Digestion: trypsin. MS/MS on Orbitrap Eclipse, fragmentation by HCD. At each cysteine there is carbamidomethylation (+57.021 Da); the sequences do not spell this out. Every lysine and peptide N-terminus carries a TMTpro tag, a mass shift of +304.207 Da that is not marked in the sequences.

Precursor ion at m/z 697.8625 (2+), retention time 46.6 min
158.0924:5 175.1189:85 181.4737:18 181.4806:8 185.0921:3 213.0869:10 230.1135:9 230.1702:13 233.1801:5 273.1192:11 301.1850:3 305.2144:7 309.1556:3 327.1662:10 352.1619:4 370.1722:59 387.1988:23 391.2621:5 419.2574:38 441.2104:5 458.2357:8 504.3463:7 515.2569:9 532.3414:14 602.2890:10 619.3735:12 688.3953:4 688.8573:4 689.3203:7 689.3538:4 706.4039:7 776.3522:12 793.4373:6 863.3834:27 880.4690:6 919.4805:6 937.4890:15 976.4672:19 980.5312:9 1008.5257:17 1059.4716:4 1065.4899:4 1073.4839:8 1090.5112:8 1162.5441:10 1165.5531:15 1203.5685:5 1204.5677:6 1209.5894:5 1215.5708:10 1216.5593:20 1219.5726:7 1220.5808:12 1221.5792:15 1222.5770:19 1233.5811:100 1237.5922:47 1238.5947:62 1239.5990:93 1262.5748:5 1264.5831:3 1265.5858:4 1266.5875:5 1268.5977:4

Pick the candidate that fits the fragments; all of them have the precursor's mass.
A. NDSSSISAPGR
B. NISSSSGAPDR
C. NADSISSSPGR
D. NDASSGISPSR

Option: B; peptide: NISSSSGAPDR. Matched ions (b and y): 3 for A, 17 for B, 3 for C and 3 for D.

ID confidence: 99%
Annotated peaks: 158.0924 -> y1-NH3; 175.1189 -> y1; 185.0921 -> PD-CO internal; 213.0869 -> PD internal; 273.1192 -> y2-NH3; 305.2144 -> intact tag; 370.1722 -> y3-NH3; 387.1988 -> y3; 391.2621 -> a1; 419.2574 -> b1; 441.2104 -> y4-NH3; 458.2357 -> y4; 504.3463 -> a2; 515.2569 -> y5; 532.3414 -> b2; 602.2890 -> y6; 619.3735 -> b3; 688.3953 -> b4-H2O; 688.8573 -> p-H2O^2+; 689.3203 -> y7; 689.3538 -> p-NH3^2+; 706.4039 -> b4; 776.3522 -> y8; 793.4373 -> b5; 863.3834 -> y9; 880.4690 -> b6; 919.4805 -> b7-H2O; 937.4890 -> b7; 976.4672 -> y10; 980.5312 -> a8; 1008.5257 -> b8